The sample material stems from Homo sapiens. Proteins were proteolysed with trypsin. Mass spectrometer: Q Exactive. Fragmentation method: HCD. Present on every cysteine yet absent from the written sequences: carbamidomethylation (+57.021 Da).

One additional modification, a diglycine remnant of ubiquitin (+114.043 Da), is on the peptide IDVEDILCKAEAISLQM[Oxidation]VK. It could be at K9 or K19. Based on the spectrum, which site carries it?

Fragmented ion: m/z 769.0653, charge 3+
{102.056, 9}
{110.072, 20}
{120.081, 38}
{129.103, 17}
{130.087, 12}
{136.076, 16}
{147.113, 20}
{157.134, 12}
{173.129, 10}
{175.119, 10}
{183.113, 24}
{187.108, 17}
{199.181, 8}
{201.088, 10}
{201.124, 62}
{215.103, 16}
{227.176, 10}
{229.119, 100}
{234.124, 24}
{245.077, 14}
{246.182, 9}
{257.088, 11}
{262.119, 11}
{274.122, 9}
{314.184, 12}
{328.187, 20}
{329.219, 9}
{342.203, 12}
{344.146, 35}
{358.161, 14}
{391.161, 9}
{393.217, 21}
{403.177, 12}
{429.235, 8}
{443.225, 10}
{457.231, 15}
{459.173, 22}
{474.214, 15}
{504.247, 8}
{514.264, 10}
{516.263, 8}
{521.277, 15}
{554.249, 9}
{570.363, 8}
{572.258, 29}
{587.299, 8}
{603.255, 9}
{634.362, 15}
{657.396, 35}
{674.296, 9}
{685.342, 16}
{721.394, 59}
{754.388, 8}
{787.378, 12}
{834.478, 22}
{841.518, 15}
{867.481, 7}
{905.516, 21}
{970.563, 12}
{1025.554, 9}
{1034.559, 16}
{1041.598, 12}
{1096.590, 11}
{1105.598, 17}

On the basis of y6 at 721.394, y7 at 834.478 and y8 at 905.516, the site that fits is K9, not K19. site: K9 | peptide: IDVEDILCK[GG]AEAISLQM[Oxidation]VK.

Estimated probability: 0.99
Peak identities: imm(E) (102.056), y1-H2O (129.103), y1-NH3 (130.087), y1 (147.113), DV-CO internal (187.108), IL-CO internal (199.181), AE internal (201.088), a2 (201.124), DV internal (215.103), IL internal (227.176), b2 (229.119), ED internal (245.077), y2 (246.182), LC internal (274.122), K[GG]A internal (314.184), b3 (328.187), y3-CH4SO (329.219), DIL internal (342.203), DVE internal (344.146), EDI internal (358.161), y3 (393.217), CK[GG] internal (403.177), a4 (429.235), K[GG]AE internal (443.225), b4 (457.231), DVED internal (459.173), CK[GG]A internal (474.214), y4-NH3 (504.247), K[GG]AEA internal (514.264), LCK[GG] internal (516.263), y4 (521.277), b5-H2O (554.249), y5-CH4SO (570.363), b5 (572.258), LCK[GG]A internal (587.299), CK[GG]AE internal (603.255), y5 (634.362), y6-CH4SO (657.396), b6 (685.342), y6 (721.394), y12^2 (754.388), y7 (834.478), y8-CH4SO (841.518), y8 (905.516), y9-CH4SO (970.563), y9 (1034.559), y10-CH4SO (1041.598), y10 (1105.598)